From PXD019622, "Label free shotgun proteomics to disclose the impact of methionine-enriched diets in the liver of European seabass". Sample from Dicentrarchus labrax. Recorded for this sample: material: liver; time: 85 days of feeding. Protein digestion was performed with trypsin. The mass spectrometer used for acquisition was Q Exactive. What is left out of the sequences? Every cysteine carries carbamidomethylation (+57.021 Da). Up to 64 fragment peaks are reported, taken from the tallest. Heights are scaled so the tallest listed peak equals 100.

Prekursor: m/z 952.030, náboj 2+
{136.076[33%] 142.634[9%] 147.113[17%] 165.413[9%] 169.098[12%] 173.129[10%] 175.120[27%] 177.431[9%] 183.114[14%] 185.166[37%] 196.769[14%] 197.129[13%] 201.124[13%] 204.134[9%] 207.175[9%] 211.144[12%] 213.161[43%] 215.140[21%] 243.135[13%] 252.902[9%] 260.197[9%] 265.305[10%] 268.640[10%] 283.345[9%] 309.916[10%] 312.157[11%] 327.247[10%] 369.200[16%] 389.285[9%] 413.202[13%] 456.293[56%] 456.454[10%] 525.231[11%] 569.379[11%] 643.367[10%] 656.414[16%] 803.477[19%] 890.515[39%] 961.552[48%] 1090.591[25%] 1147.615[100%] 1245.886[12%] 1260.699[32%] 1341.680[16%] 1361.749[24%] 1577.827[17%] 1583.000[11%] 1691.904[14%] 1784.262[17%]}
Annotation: 175.120 y1 +R, 456.293 y4 +PAI, 569.379 y5 +L, 656.414 y6 +S, 803.477 y7 +F, 890.515 y8 +S, 961.552 y9 +A, 1090.591 y10 +E, 1147.615 y11 +G, 1260.699 y12 +L, 1361.749 y13 +T, 1577.827 y15 +TD, 213.161 b2 +VI, 643.367 b6, 185.166 a2, 169.098 internal PA, 173.129 internal SL-CO, 183.114 internal SL-H2O, 197.129 internal LT-H2O, 201.124 internal SL, 211.144 internal LP, 215.140 internal LT
Proposed peptide: VILTDTLGEASFSLPAIR
P(correct): 99%
Modifications: none | Formula: C86H143N21O27 | Calculated monoisotopic mass: 1902.0462 Da | Cleavages seen: 13 of 17 | Source protein: Helicase-associated domain-containing protein (dqx1, A0A8C4FA46) | Precursor neutral mass: 1902.045 Da | Order not fixed by the main ion series: V1-I2, T4-D5, P15-I17